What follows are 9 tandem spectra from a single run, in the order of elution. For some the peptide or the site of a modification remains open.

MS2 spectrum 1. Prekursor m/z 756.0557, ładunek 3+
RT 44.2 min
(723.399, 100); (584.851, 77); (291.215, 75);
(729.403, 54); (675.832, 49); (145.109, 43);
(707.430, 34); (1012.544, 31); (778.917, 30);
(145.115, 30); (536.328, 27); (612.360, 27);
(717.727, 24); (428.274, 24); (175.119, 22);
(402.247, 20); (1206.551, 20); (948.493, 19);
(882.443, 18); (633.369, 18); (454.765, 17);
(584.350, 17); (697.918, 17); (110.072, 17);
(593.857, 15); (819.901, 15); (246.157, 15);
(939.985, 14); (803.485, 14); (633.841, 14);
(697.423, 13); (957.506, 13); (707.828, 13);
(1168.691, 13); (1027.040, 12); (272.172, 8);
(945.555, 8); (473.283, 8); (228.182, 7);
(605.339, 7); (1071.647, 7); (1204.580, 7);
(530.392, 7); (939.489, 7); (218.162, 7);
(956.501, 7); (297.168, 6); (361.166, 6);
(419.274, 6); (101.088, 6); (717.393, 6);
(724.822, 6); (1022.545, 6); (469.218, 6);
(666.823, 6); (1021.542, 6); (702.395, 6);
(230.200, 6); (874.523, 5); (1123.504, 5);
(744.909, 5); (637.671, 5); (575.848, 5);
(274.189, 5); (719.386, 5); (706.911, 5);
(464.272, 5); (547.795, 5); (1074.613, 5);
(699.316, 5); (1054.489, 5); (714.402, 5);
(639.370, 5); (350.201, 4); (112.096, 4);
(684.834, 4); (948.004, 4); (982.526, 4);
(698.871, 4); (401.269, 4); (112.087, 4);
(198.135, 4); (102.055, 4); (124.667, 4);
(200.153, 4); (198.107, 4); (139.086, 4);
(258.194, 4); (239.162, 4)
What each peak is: parent-H3PO4^3+ = 723.399; y1 = 291.215; intact tag = 145.109; b13-H3PO4^2+ = 778.917; y4 = 612.360; y2 = 428.274; b5^2+ = 402.247; y7-H3PO4^2+ = 454.765; imm. H = 110.072; y15-H3PO4^2+ = 819.901; b16-H3PO4^2+ 13C = 939.985; b5 = 803.485; b7 = 945.555; b7^2+ = 473.283; b2 = 530.392; b16-H3PO4^2+ = 939.489; a1 = 230.200; b6 = 874.523; y1-NH3 = 274.189; y9-H3PO4^2+ = 547.795; b8 = 1074.613; imm. R-NH3 = 112.087; imm. E = 102.055; b1 = 258.194
ID: [iTRAQ4plex]-IK[iTRAQ4plex]SGEAAEGEARS[Phospho]PSHK[iTRAQ4plex]
Reliability: secure
Elemental formula: C84[13C]9H157N27[15N]3O33P; Calculated monoisotopic mass: 2265.1480 Da; Organism: Mus musculus; Observed mass: 2265.145 Da

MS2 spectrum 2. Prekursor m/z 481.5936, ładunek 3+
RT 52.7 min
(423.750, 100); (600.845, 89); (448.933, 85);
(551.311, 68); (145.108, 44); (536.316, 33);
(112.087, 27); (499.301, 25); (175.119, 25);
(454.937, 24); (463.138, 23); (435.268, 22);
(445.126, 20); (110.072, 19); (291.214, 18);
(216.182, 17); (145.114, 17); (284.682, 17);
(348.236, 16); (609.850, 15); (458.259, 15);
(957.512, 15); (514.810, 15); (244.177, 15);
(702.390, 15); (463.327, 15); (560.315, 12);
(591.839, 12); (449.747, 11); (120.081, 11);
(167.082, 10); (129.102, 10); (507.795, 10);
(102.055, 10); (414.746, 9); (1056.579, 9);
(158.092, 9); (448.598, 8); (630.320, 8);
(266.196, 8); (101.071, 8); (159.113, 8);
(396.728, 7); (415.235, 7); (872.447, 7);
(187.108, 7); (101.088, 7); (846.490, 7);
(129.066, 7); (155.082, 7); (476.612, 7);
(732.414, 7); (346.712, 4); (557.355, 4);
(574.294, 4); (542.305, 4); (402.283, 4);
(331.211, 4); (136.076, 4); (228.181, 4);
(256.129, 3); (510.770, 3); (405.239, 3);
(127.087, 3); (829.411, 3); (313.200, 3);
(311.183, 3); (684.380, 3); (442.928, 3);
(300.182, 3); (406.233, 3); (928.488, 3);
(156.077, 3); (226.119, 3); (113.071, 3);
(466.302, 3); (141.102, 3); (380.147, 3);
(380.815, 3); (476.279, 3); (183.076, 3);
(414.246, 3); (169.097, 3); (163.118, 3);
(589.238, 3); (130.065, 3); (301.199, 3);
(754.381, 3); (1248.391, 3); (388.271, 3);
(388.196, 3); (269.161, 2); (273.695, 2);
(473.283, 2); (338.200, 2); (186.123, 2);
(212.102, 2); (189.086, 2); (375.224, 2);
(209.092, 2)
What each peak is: y7^2+ = 423.750; parent-H3PO4^3+ = 448.933; y10-H3PO4^2+ = 551.311; intact tag = 145.108; y4 = 536.316; imm. R-NH3 = 112.087; b4-H3PO4 = 499.301; y3 = 435.268; y1 = 291.214; a1 = 216.182; y2 = 348.236; y8-H3PO4^2+ = 458.259; b1 = 244.177; y9-H3PO4^2+ = 507.795; y7-H2O^2+ = 414.746; int(SV-CO) = 159.113; y7-NH3^2+ = 415.235; int(SV) = 187.108; y7 = 846.490; int(PG) = 155.082; y6-NH3 = 732.414; y5^2+ = 346.712; a3 = 402.283; b2 = 331.211; b7-H3PO4^2+ = 405.239; int(PG-CO) = 127.087; b2-H2O = 313.200; int(PGR) = 311.183; int(SV-H2O) = 169.097; y5-NH3^2+ = 338.200; int(TS) = 189.086; y6^2+ = 375.224
ID: [iTRAQ4plex]-VSVS[Phospho]PGRTSGK[iTRAQ4plex]
Reliability: secure
Elemental formula: C52[13C]6H104N17[15N]2O21P; Calculated monoisotopic mass: 1441.7534 Da; Organism: Mus musculus; Observed mass: 1441.759 Da

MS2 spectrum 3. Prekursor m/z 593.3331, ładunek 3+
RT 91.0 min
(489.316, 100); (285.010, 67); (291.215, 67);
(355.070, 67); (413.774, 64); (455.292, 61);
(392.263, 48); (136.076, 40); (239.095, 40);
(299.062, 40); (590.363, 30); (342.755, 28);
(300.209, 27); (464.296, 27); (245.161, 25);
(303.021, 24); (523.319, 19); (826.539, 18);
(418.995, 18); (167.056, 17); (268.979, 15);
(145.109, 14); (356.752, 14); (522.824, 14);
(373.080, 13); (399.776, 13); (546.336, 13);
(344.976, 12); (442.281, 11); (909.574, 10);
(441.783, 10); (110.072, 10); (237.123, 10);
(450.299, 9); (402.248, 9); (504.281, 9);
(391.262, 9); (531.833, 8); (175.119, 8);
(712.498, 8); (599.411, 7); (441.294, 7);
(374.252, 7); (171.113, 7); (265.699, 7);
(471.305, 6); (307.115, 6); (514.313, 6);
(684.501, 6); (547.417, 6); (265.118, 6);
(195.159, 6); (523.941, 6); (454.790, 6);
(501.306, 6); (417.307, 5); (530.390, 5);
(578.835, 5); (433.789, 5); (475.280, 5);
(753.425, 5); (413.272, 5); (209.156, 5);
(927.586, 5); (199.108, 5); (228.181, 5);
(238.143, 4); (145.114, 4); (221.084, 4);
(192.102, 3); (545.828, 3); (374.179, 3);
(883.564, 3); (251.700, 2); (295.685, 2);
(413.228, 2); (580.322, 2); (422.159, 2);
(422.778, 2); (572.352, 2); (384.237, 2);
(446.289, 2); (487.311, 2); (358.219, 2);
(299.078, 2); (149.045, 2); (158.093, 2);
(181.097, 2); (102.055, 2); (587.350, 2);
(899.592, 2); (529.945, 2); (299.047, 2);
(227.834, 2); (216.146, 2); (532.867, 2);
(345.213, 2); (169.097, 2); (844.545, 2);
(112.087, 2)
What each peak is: y3 = 489.316; y1 = 291.215; b5-H3PO4^2+ = 413.774; y2 = 392.263; imm. Y = 136.076; y4 = 590.363; b3-H3PO4^2+ = 300.209; b6-H3PO4^2+ = 464.296; y3^2+ = 245.161; b5-H3PO4 = 826.539; intact tag = 145.109; b4-H3PO4^2+ = 356.752; int(TY-CO) = 237.123; b6-H2O^2+ = 504.281; b4-H3PO4 = 712.498; b3-H3PO4 = 599.411; y2-H2O = 374.252; int(TP-CO) = 171.113; b2^2+ = 265.699; y3-H2O = 471.305; int(TY) = 265.118; b1 = 417.307; b2 = 530.390; y5 = 753.425; b1^2+ = 209.156; b6-H3PO4 = 927.586; int(TP) = 199.108; b7-H3PO4^2+ = 545.828; y4^2+ = 295.685; y4-H2O = 572.352; int(TP-H2O) = 181.097
ID: [iTRAQ4plex]-K[iTRAQ4plex]IS[Phospho]LNTYTPTK[iTRAQ4plex]
Reliability: secure
Elemental formula: C69[13C]9H133N17[15N]3O24P; Calculated monoisotopic mass: 1776.9752 Da; Organism: Mus musculus; Observed mass: 1776.977 Da

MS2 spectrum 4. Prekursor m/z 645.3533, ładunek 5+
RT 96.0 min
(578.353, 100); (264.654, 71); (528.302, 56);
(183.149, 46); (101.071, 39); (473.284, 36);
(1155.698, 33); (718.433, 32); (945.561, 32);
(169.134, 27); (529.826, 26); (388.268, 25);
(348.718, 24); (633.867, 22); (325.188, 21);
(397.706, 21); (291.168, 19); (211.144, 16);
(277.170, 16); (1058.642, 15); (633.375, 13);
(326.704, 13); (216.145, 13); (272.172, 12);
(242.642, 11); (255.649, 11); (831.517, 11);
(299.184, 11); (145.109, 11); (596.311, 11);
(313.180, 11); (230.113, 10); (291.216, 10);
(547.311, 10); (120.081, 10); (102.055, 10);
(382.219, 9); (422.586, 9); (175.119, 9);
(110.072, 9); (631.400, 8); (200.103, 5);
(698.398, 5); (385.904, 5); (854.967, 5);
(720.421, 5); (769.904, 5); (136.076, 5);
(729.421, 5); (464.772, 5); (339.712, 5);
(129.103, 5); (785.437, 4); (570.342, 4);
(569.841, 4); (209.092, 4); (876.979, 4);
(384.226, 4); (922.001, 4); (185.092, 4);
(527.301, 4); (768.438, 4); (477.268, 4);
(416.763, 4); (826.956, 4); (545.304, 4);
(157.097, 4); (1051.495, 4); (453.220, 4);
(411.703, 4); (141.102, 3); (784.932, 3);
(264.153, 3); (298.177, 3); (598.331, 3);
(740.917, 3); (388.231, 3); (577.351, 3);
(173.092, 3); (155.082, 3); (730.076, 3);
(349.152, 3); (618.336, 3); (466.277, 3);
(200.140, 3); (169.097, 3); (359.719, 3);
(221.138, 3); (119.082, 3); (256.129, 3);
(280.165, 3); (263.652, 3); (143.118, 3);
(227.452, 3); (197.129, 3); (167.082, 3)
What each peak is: y9^2+ = 578.353; b4-H3PO4^2+ = 264.654; b4-H3PO4 = 528.302; int(PL-CO) = 183.149; imm. Q = 101.071; y7^2+ = 473.284; y9 = 1155.698; y5 = 718.433; y7 = 945.561; int(PV-CO) = 169.134; y8^2+ = 529.826; y2 = 388.268; y10-NH3^2+ = 633.867; int(PLN) = 325.188; int(PL) = 211.144; y8 = 1058.642; y10-H2O^2+ = 633.375; y6 = 831.517; intact tag = 145.109; b5-H3PO4^2+ = 313.180; int(TQ) = 230.113; y1 = 291.216; imm. E = 102.055; y4 = 631.400; int(AQ) = 200.103; y9^3+ = 385.904; b11-H3PO4^2+ = 720.421; y7-NH3^2+ = 464.772; b12-H3PO4^2+ 13C = 785.437; y9-NH3^2+ 13C = 570.342; y9-NH3^2+ = 569.841; b8-H3PO4^2+ = 477.268; b7-H2O^2+ = 453.220; b6^2+ = 411.703; b12-H3PO4^2+ = 784.932; int(PVT) = 298.177; int(K[iTRAQ4plex]D) = 388.231; int(TA) = 173.092; int(TA-H2O) = 155.082; y5^2+ = 359.719; b3-H2O^2+ = 221.138; int(PVT-H2O) = 280.165; int(PV) = 197.129
ID: [iTRAQ4plex]-RGTS[Phospho]PVTQVK[iTRAQ4plex]DETTAQPLNLSSRPK[iTRAQ4plex]
Reliability: probable
Competing matches: [iTRAQ4plex]-RGT[Phospho]SPVTQVK[iTRAQ4plex]DETTAQPLNLSSRPK[iTRAQ4plex], outside chance
Elemental formula: C126[13C]9H233N39[15N]3O46P; Calculated monoisotopic mass: 3221.7135 Da; Organism: Mus musculus; Observed mass: 3221.730 Da

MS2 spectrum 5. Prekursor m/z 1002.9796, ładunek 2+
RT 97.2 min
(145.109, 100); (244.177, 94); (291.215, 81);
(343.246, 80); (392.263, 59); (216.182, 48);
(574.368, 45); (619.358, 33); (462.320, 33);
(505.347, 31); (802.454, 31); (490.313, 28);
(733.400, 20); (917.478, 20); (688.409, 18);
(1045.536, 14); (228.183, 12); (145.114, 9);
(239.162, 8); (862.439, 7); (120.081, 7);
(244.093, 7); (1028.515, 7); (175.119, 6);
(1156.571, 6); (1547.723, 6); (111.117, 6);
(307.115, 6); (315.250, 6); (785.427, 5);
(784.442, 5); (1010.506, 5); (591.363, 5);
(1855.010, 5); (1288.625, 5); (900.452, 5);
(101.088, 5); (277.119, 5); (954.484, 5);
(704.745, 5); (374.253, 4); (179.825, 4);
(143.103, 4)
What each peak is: intact tag = 145.109; b1 = 244.177; y1 = 291.215; b2 = 343.246; y2 = 392.263; a1 = 216.182; y4-H3PO4 = 574.368; b4 = 619.358; a3 = 462.320; y3 = 505.347; y6-H3PO4 = 802.454; b3 = 490.313; b5 = 733.400; y7-H3PO4 = 917.478; y5-H3PO4 = 688.409; y8-H3PO4 = 1045.536; b6 = 862.439; imm. F = 120.081; int(EN) = 244.093; a2 = 315.250; a4 = 591.363; y10-H3PO4 = 1288.625; int(FE) = 277.119; y2-H2O = 374.253
ID: [iTRAQ4plex]-VVFENEQDNNS[Phospho]LTK[iTRAQ4plex]
Reliability: secure
Elemental formula: C77[13C]6H134N21[15N]2O32P; Calculated monoisotopic mass: 2003.9445 Da; Organism: Mus musculus; Observed mass: 2003.945 Da

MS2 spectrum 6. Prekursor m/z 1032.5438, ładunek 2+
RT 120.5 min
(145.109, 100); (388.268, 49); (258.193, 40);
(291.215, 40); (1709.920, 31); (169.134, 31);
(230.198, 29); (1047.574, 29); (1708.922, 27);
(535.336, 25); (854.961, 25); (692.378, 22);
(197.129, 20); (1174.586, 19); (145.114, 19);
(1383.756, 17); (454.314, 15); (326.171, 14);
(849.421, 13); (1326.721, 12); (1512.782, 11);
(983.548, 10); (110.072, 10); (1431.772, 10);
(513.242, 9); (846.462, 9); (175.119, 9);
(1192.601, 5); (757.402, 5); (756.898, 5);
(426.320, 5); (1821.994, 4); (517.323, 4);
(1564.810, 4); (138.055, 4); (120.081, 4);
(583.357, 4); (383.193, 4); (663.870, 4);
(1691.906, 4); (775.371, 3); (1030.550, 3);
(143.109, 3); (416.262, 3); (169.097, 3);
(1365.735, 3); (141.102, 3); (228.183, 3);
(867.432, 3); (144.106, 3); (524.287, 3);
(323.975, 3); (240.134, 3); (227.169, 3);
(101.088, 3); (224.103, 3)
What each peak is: intact tag = 145.109; y2 = 388.268; b1 = 258.193; y1 = 291.215; y15-H3PO4 13C = 1709.920; int(PV-CO) = 169.134; a1 = 230.198; y8 = 1047.574; y15-H3PO4 = 1708.922; y3 = 535.336; y15-H3PO4^2+ = 854.961; y12-H3PO4^2+ = 692.378; int(PV) = 197.129; y12-H3PO4 = 1383.756; b3 = 454.314; int(PVE) = 326.171; y11-H3PO4 = 1326.721; y13-H3PO4 = 1512.782; parent-H3PO4^2+ = 983.548; b13-H3PO4 = 1431.772; int(PSRGD) = 513.242; y6-NH3 = 846.462; y13-H3PO4^2+ 13C = 757.402; y13-H3PO4^2+ = 756.898; a3 = 426.320; y3-H2O = 517.323; imm. F = 120.081; b4 = 583.357; int(PVEG) = 383.193; y11-H3PO4^2+ = 663.870; y8-NH3 = 1030.550; y8^2+ = 524.287
ID: [iTRAQ4plex]-IPVEGPLS[Phospho]PSRGDFPK[iTRAQ4plex]
Reliability: secure
Elemental formula: C85[13C]6H147N22[15N]2O28P; Calculated monoisotopic mass: 2063.0696 Da; Organism: Mus musculus; Observed mass: 2063.073 Da

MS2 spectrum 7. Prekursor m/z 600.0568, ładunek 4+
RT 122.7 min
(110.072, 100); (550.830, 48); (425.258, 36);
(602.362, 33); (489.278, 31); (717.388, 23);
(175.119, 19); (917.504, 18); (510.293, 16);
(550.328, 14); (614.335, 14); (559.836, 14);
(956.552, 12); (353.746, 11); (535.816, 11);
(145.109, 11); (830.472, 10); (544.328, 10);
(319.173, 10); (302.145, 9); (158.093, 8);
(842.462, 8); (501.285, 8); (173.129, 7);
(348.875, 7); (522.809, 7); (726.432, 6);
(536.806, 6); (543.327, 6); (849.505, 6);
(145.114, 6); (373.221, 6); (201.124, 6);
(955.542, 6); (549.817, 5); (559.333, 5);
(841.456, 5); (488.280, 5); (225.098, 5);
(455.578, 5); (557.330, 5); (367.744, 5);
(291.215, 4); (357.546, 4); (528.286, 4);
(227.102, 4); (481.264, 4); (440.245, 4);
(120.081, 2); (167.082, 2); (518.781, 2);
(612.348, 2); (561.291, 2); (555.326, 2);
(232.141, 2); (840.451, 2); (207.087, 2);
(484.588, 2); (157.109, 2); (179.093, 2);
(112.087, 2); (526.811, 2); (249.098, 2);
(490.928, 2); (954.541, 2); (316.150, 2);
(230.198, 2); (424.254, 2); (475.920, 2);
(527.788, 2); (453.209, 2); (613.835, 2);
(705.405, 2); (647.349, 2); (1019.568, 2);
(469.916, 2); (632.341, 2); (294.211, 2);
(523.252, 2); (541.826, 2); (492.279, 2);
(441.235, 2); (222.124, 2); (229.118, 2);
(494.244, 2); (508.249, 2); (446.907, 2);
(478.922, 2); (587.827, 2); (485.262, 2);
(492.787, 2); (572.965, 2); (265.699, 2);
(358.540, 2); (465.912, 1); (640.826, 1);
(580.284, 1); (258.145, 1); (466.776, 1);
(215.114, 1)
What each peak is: imm. H = 110.072; b5^2+ = 425.258; y6 = 602.362; y5 = 489.278; y7 = 717.388; y1 = 175.119; y9 = 917.504; b7-H3PO4^2+ = 510.293; intact tag = 145.109; y8 = 830.472; y3 = 319.173; y3-NH3 = 302.145; y1-NH3 = 158.093; int(SL-CO) = 173.129; b5 = 849.505; int(SL) = 201.124; int(HS) = 225.098; b4^2+ = 367.744; int(PE) = 227.102; imm. F = 120.081; y10-H2O^2+ = 518.781; y2 = 232.141; int(HS-H2O) = 207.087; y1-H2O = 157.109; imm. R-NH3 = 112.087; int(SLD) = 316.150; a1 = 230.198; y10^2+ = 527.788; int(HSLD) = 453.209; b7-H3PO4 = 1019.568; b3^2+ = 294.211; b11^3+ = 523.252; int(LD) = 229.118; b10^3+ = 494.244; b2^2+ = 265.699; int(GIS) = 258.145; b6-H2O^2+ = 466.776; y2-NH3 = 215.114
ID: [iTRAQ4plex]-LK[iTRAQ4plex]GFDTS[Phospho]PEHSLDLGISGR
Reliability: uncertain
Competing matches: [iTRAQ4plex]-LK[iTRAQ4plex]GFDT[Phospho]SPEHSLDLGISGR, uncertain
Organism: Mus musculus; Observed mass: 2396.198 Da

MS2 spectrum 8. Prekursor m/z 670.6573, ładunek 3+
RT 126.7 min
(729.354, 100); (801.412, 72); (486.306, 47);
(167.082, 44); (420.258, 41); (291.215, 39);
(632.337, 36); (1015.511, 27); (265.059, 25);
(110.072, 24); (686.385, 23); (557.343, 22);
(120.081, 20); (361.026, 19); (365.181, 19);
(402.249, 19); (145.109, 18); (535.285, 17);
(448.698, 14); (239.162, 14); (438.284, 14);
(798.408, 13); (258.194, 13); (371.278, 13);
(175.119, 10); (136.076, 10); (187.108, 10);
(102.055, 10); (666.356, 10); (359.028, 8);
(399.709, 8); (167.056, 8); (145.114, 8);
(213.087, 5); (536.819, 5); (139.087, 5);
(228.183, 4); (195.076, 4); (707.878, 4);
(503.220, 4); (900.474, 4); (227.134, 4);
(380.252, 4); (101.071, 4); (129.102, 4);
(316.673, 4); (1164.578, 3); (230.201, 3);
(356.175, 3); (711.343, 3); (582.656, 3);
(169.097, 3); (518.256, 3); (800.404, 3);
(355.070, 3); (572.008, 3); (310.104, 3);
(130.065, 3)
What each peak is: b6 = 801.412; b3 = 486.306; y2 = 420.258; y1 = 291.215; y4 = 632.337; b8 = 1015.511; int(PS[Phospho]) = 265.059; b5 = 686.385; b4 = 557.343; y2-H2O = 402.249; intact tag = 145.109; y3 = 535.285; y6^2+ = 448.698; y6-H3PO4 = 798.408; b1 = 258.194; b2 = 371.278; imm. E = 102.055; y6-H3PO4^2+ = 399.709; int(PD) = 213.087; b7 = 900.474; y4^2+ = 316.673; a1 = 230.201; y3-NH3 = 518.256
ID: [iTRAQ4plex]-LLDAEDVDVPS[Phospho]PDEK[iTRAQ4plex]
Reliability: secure
Elemental formula: C78[13C]6H137N18[15N]2O34P; Calculated monoisotopic mass: 2008.9486 Da; Organism: Mus musculus; Observed mass: 2008.950 Da

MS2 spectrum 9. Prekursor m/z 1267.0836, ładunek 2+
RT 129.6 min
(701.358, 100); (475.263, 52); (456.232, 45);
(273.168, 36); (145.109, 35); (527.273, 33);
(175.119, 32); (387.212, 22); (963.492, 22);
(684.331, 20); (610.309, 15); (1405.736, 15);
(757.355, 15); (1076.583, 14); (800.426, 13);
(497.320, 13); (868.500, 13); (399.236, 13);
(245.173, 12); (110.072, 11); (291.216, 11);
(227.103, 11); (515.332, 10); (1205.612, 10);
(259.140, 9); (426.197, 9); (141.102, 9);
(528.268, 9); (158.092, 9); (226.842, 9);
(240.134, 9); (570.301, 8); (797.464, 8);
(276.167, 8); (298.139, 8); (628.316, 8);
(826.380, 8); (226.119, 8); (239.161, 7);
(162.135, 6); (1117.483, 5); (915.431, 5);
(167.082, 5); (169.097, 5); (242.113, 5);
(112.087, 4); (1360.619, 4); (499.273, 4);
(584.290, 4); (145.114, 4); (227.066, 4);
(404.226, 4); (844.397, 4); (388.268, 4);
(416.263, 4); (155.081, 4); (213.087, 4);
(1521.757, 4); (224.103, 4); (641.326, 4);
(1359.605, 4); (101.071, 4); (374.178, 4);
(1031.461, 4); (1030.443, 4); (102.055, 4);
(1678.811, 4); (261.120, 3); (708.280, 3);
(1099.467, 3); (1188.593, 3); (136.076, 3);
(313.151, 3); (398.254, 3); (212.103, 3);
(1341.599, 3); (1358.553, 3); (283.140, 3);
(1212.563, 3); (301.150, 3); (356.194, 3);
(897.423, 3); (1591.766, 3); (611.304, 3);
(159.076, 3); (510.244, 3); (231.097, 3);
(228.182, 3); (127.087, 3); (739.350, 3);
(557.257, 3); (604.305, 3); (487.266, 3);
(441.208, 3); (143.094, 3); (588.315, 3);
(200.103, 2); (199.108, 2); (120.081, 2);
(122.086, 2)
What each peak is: y6 = 701.358; y4 = 475.263; b3-H3PO4 = 456.232; b1 = 273.168; intact tag = 145.109; b4-H3PO4 = 527.273; y1 = 175.119; b2 = 387.212; y8 = 963.492; y6-NH3 = 684.331; y12 = 1405.736; b6-H3PO4 = 757.355; y9 = 1076.583; y7 = 800.426; a1 = 245.173; int(PE) = 227.103; y10 = 1205.612; y2-NH3 = 259.140; int(PEAQ) = 426.197; y1-NH3 = 158.092; y2 = 276.167; int(PEA) = 298.139; b5-H3PO4 = 628.316; b10-H3PO4 = 1117.483; b8-H3PO4 = 915.431; imm. R-NH3 = 112.087; b12-H3PO4 13C = 1360.619; y3 = 404.226; b7-H3PO4 = 844.397; int(TE-H2O) = 213.087; b12-H3PO4 = 1359.605; imm. Q = 101.071; b9-H3PO4 = 1030.443; imm. E = 102.055; y15 = 1678.811; b5-H2O = 708.280; y10-NH3 = 1188.593; imm. Y = 136.076; int(AQT-H2O) = 283.140; int(AQT) = 301.150; int(SA) = 159.076; int(TE) = 231.097; y5 = 604.305; int(AQ) = 200.103; int(PE-CO) = 199.108
ID: [iTRAQ4plex]-QNS[Phospho]ATESADSIEIYVPEAQTR
Reliability: secure
Elemental formula: C100[13C]3H166N28[15N]O43P; Calculated monoisotopic mass: 2532.1503 Da; Organism: Mus musculus; Observed mass: 2532.153 Da

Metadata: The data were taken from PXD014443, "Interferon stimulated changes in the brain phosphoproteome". This one is from Mus musculus. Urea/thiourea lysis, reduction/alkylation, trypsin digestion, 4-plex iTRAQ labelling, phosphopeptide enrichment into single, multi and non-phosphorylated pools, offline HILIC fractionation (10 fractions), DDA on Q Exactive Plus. Experimental condition: material: primary astrocytes; extract: singly phosphorylated peptides; fraction: 2. Digestion of the proteins employed trypsin.